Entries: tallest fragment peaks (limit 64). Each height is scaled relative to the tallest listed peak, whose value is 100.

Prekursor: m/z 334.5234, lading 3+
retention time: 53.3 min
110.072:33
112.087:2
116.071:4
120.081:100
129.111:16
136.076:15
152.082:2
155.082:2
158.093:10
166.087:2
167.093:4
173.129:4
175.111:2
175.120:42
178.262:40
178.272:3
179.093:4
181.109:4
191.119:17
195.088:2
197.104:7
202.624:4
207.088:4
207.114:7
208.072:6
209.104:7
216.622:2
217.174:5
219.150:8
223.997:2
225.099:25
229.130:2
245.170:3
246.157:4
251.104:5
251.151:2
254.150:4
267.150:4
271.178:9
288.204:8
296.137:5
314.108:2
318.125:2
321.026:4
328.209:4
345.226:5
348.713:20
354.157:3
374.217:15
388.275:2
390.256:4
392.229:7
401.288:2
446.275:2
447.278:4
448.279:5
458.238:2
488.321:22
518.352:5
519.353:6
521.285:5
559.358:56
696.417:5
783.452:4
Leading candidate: AFSHASLLR
Estimated confidence: 0.99
Lower-ranked matches: nothing close
PTMs: none; Elemental formula: C45H72N14O12; Calculated mass: 1000.5454 Da; Explained intensity: 63%; Bond coverage: 7 of 8; From protein: Hypothetical conserved protein (RHE_CH01961, Q2K8T9); Protein's organism: Rhizobium etli
Assigned peaks: imm H (110.072), imm R-NH3 (112.087), imm F (120.081), y1-NH3 (158.093), y1 (175.120), int(HA-CO) (181.109), a2 (191.119), int(SH-CO) (197.104), int(SH-H2O) (207.088), int(HA) (209.104), int(SH) (225.099), y2-NH3 (271.178), y2 (288.204), int(SHA) (296.137), y6++ (348.713), y7++ (392.229), y3 (401.288), y4 (488.321), y5 (559.358), y6 (696.417), y7 (783.452)

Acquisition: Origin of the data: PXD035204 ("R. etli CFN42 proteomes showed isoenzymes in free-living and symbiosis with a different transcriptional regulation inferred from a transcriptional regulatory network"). This sample is of Rhizobium etli CFN 42 origin. Recorded for this sample: strain: CFN42; material: bacteroids from root nodules; setting: symbiosis with Phaseolus vulgaris; time: 18 days post-inoculation. Cleaved with trypsin. Spectra from LTQ, fragmentation method HCD.